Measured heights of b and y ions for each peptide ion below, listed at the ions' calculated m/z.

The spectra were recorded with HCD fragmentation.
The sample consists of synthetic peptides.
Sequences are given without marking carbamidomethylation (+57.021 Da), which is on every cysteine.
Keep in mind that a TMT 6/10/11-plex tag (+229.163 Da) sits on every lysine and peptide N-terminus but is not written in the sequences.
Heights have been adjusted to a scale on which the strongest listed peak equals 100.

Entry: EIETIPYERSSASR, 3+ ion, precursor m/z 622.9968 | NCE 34
175.119;50 = y1
262.151;4 = y2
332.180;37 = y6(2+)
333.188;5 = y3
359.213;35 = b1
396.702;3 = y7(2+)
420.220;8 = y4
472.297;25 = b2
507.252;24 = y5
526.760;31 = y9(2+)
583.302;8 = y10(2+)
601.339;66 = b3
633.826;31 = y11(2+)
663.353;4 = y6
680.869;9 = b9(2+)
698.347;15 = y12(2+)
702.387;100 = b4
754.889;34 = y13(2+)
767.901;3 = b11(2+)
803.420;8 = b12(2+)
815.471;34 = b5
846.936;23 = b13(2+)
1052.512;6 = y9

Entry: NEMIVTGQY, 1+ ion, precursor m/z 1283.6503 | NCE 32
344.213;10 = b1
473.256;41 = b2
604.296;98 = b3
717.380;100 = b4
816.449;61 = b5
917.496;22 = b6
974.518;11 = b7
1102.576;11 = b8

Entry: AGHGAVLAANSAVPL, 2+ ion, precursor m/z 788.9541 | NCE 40
229.155;92 = y2
301.207;4 = b1
328.223;2 = y3
358.229;8 = b2
418.253;100 = b7(2+)
453.772;66 = b8(2+)
489.290;17 = b9(2+)
495.288;17 = b3
546.312;6 = b10(2+)
552.309;17 = b4
589.828;4 = b11(2+)
623.346;49 = b5
722.415;43 = b6
723.407;9 = b14(2+)
835.499;28 = b7
906.536;19 = b8
977.573;9 = b9
1091.616;6 = b10
1178.648;4 = b11

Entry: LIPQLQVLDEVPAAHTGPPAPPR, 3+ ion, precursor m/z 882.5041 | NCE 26
343.254;6 = b1
369.224;16 = y3
456.338;53 = b2
465.251;9 = y9(2+)
584.815;100 = y12(2+)
634.367;28 = y6
681.450;16 = b4
691.389;16 = y7
698.870;9 = y14(2+)
756.384;3 = y15(2+)
792.436;12 = y8
812.926;3 = y16(2+)
922.592;28 = b6
927.538;6 = b15(2+)
929.495;16 = y9
978.062;6 = b16(2+)
1000.532;6 = y10
1006.573;9 = b17(2+)
1021.661;19 = b7
1071.569;3 = y11
1095.587;9 = y21(2+)
1134.745;6 = b8
1139.144;6 = b20(2+)
1168.622;100 = y12
1249.772;6 = b9
1267.691;3 = y13
1378.814;9 = b10
1477.883;16 = b11
1511.760;3 = y15

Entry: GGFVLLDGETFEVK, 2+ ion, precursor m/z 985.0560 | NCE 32
287.192;8 = b1
344.213;8 = b2
376.276;58 = y1
475.344;37 = y2
491.282;36 = b3
590.350;60 = b4
604.387;18 = y3
690.385;1 = y10(2+)
703.434;55 = b5
751.455;14 = y4
816.518;32 = b6
852.503;22 = y5
931.545;100 = b7
981.545;5 = y6
988.567;6 = b8
1038.567;84 = y7
1117.609;20 = b9
1153.594;34 = y8
1218.657;9 = b10
1266.678;29 = y9
1365.725;7 = b11
1379.762;25 = y10
1478.830;8 = y11
1494.768;21 = b12
1593.836;12 = b13
1625.899;3 = y12
1682.920;3 = y13

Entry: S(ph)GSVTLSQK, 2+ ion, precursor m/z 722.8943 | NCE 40
376.276;96 = y1
397.169;34 = b1
454.190;4 = b2
496.303;3 = y7(2+)
504.334;45 = y2
541.222;5 = b3
591.366;100 = y3
640.290;5 = b4
704.450;39 = y4
805.498;45 = y5
854.422;2 = b6
904.567;11 = y6
991.599;7 = y7
1048.620;19 = y8

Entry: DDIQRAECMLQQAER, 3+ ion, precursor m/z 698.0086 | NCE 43
175.119;100 = y1
304.162;7 = y2
345.197;25 = b1
375.199;9 = y3
429.238;9 = b5(2+)
460.224;85 = b2
503.257;8 = y4
529.277;11 = b7(2+)
573.308;32 = b3
609.293;21 = b8(2+)
631.316;12 = y5
674.813;21 = b9(2+)
701.367;12 = b4
731.355;12 = b10(2+)
744.400;15 = y6
795.384;13 = b11(2+)
816.901;12 = y13(2+)
859.414;3 = b12(2+)
874.414;7 = y14(2+)
875.440;9 = y7
1035.471;9 = y8
1164.514;7 = y9
1235.551;7 = y10

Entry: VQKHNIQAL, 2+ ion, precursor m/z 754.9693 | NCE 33
132.102;1 = y1
329.239;13 = b1
331.198;2 = y3
457.297;5 = b2
476.311;17 = b4(2+)
533.332;58 = b5(2+)
589.874;51 = b6(2+)
653.903;100 = b7(2+)
689.422;52 = b8(2+)
695.383;5 = y6
814.555;5 = b3
951.614;4 = b4
1052.641;3 = y7
1065.657;3 = b5
1178.741;2 = b6
1180.700;6 = y8

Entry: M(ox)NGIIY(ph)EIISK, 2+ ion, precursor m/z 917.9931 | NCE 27
376.276;90 = y1
377.206;23 = b1
463.308;100 = y2
491.249;21 = b2
548.270;13 = b3
576.392;26 = y3
661.354;23 = b4
689.476;15 = y4
774.438;17 = b5
818.518;10 = y5
1061.548;21 = y6
1146.510;13 = b7
1174.632;16 = y7
1259.594;14 = b8
1344.738;11 = y9
1372.678;21 = b9
1458.781;13 = y10
1459.711;12 = b10

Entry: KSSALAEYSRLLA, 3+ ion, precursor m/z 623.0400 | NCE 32
203.139;12 = y2
294.218;16 = b1(2+)
337.734;14 = b2(2+)
381.250;42 = b3(2+)
416.768;67 = b4(2+)
472.324;3 = y4
473.310;74 = b5(2+)
508.829;59 = b6(2+)
518.295;59 = y9(2+)
559.356;22 = y5
573.350;100 = b7(2+)
587.428;3 = b1
654.882;33 = b8(2+)
698.398;14 = b9(2+)
722.420;30 = y6
776.448;4 = b10(2+)
832.529;6 = b4
851.462;25 = y7
922.499;35 = y8
945.613;5 = b5
1035.583;15 = y9
1106.620;8 = y10
1193.652;5 = y11
1280.684;7 = y12